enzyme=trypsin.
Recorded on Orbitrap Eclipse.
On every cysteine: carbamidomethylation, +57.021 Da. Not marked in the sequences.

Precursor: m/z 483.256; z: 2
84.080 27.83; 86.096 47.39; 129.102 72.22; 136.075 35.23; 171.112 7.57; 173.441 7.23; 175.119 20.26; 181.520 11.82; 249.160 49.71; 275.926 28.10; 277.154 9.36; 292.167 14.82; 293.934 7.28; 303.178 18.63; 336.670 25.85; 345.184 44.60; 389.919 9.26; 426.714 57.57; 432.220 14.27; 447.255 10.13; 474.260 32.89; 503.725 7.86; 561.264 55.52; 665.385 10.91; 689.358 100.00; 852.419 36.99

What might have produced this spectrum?
IYKEEQR, 99%

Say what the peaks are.
84.080  immonium K-NH3
86.096  immonium L/I
136.075  immonium Y
175.119  y1
249.160  a2
277.154  b2
292.167  internal YK
303.178  y2
336.670  y5-NH3++
345.184  y5++
426.714  y6++
432.220  y3
561.264  y4
689.358  y5
852.419  y6

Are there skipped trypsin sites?
Yes: after K3 (1 in all).

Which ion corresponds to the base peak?
The peak at m/z 689.358 belongs to y5, i.e. the last 5 residues (KEEQR), charge 1+.